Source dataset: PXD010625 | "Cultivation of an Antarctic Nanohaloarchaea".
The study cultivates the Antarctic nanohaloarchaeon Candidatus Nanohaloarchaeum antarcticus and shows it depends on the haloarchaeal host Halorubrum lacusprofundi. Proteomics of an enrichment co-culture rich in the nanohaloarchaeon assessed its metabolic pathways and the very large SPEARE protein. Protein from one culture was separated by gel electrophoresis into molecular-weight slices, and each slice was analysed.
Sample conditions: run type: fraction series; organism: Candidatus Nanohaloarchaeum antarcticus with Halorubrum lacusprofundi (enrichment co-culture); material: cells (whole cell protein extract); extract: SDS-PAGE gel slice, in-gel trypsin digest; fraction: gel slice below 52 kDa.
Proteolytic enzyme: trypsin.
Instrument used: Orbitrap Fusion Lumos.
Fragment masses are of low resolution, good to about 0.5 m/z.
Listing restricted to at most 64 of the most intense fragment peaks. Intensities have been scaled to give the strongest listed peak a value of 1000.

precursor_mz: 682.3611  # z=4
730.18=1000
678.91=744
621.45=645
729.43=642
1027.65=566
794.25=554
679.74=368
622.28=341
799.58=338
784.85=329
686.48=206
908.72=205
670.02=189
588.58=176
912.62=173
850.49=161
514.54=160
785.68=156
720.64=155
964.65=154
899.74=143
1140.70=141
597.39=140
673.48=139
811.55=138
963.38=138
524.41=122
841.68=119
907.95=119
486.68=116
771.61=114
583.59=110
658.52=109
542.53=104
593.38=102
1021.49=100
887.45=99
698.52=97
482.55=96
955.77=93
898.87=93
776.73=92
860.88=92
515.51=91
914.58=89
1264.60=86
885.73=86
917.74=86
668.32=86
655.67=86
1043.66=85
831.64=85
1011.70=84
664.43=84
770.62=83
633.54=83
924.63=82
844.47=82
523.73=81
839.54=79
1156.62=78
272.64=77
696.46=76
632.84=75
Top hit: TDLDKLIIDLETN[Deamidated]GTINPEDAIRR (0.50) / TDLDKLIIDLETNGTIN[Deamidated]PEDAIRR (0.35)
Observed mass: 2725.415 Da
Fragment annotation under the best match: [(678.91, "y_12^2"), (621.45, "y_11^2"), (729.43, "y_13^2"), (1027.65, "b_9"), (794.25, "y_14^2"), (799.58, "b_7"), (686.48, "b_6"), (670.02, "y_12-H2O^2"), (912.62, "b_8"), (850.49, "y_15^2"), (514.54, "b_9^2"), (964.65, "y_17^2"), (1140.70, "b_10"), (841.68, "y_15-H2O^2"), (907.95, "y_16^2"), (542.53, "y_9^2"), (839.54, "y_7-NH3")]